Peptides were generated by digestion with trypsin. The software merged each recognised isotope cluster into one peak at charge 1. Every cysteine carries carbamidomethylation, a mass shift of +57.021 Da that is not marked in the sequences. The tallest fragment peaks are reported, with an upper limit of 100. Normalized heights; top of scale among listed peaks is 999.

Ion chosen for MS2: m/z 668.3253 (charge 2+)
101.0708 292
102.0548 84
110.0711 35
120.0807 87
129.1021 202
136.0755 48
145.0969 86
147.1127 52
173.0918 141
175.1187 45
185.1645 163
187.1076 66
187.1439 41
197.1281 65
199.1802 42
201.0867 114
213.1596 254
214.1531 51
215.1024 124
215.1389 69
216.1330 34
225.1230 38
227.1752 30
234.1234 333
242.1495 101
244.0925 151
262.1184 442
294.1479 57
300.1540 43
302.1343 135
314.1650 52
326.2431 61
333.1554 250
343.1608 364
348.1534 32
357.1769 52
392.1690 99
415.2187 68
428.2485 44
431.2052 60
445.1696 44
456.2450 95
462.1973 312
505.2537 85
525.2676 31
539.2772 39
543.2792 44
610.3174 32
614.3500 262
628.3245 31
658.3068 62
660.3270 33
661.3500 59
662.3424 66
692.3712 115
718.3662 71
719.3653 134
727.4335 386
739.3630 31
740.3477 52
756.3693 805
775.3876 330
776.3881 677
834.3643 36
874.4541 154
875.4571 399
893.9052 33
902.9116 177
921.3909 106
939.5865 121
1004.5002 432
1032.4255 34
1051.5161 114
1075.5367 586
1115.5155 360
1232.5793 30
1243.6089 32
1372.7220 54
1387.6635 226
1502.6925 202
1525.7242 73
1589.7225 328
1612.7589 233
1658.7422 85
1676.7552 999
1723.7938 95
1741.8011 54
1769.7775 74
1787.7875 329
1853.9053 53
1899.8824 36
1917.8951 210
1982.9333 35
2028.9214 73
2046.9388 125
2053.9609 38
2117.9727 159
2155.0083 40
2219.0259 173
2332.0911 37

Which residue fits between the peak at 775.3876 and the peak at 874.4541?
The observed gap, 99.0665, agrees with the residue mass of valine (V), 99.0684.

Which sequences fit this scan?
NFAEVGGGVLGCR
Reliability: 0.99

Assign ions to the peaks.
- 102.0548: immonium E
- 120.0807: immonium F
- 175.1187: y1
- 234.1234: a2
- 262.1184: b2
- 333.1554: b3
- 392.1690: y3
- 445.1696: b4-NH3
- 462.1973: b4
- 505.2537: y4
- 661.3500: y6
- 718.3662: y7
- 775.3876: y8
- 874.4541: y9

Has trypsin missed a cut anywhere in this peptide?
Missed cleavages: none.